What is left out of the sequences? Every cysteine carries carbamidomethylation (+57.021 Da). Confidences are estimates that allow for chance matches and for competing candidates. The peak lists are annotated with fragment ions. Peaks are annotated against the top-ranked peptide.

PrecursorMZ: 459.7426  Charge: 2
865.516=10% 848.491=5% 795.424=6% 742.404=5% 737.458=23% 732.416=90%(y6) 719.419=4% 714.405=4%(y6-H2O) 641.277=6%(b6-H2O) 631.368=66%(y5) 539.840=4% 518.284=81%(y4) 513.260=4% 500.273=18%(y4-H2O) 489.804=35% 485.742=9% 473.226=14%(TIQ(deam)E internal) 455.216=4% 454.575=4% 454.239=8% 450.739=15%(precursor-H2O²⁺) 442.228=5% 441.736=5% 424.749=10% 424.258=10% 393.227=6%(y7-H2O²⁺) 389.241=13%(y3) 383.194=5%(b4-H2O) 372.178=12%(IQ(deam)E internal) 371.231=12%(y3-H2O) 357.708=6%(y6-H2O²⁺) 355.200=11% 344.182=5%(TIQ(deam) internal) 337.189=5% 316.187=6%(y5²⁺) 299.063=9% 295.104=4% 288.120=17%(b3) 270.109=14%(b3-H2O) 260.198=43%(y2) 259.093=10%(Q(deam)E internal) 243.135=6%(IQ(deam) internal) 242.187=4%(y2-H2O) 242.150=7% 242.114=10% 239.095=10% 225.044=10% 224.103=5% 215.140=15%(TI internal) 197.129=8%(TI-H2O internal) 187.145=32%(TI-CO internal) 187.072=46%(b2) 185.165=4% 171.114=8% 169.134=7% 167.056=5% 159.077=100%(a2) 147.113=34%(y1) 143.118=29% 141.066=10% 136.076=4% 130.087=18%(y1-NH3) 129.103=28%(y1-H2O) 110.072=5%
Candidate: DATIQ(deam)ELK 99%
Modified residues: deamidation on Q5 | Elemental formula: C39H67N9O16 | Monoisotopic mass: 917.4706 Da | Precursor mass error: +0.1 ppm | Bonds covered: 6 of 7

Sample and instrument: Source organism: Homo sapiens. Protease: trypsin. The fragmentation method was HCD.